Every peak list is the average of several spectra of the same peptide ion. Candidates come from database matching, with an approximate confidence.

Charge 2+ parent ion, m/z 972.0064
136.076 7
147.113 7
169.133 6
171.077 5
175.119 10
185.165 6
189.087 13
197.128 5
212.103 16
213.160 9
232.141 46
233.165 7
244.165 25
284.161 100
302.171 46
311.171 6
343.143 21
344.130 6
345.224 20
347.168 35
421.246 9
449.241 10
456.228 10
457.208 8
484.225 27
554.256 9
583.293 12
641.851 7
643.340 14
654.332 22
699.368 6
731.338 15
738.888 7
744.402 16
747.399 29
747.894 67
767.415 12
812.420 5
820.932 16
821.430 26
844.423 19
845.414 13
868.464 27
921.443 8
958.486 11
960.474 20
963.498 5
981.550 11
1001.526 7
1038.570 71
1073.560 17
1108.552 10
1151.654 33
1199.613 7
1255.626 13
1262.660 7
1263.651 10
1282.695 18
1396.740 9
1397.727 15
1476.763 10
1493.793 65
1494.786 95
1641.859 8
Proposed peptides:
* STIFPN[Deamidated]MIGLTIAVHN[Deamidated]GR (0.99)
Modifications: deamidation on N6 and deamidation on N16
Calculated monoisotopic mass: 1941.9982 Da
Source protein: Small ribosomal subunit protein uS19 (rpsS, P0A7U3)
Location: 38-55
Stretches of unproven order: S1-T2
Peak assignments: b2-H2O = 171.077 | y1 = 175.119 | b2 = 189.087 | y2 = 232.141 | b3-H2O = 284.161 | b3 = 302.171 | internal-PN[Deamidated]M = 344.130 | y3 = 347.168 | a4 = 421.246 | b4 = 449.241 | internal-PN[Deamidated]MI = 457.208 | y4 = 484.225 | y5 = 583.293 | y12++ = 641.851 | y6 = 654.332 | y13++ = 699.368 | y14-H2O++ = 738.888 | y14++ = 747.894 | y7 = 767.415 | y15-H2O++ = 812.420 | y15++ = 821.430 | y8 = 868.464 | precursor-NH3++ = 963.498 | y9 = 981.550 | y10 = 1038.570 | y11 = 1151.654 | y12 = 1282.695 | y13 = 1397.727 | y14-H2O = 1476.763 | y14 = 1494.786

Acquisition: Sample origin: Escherichia coli. Frag. method: HCD.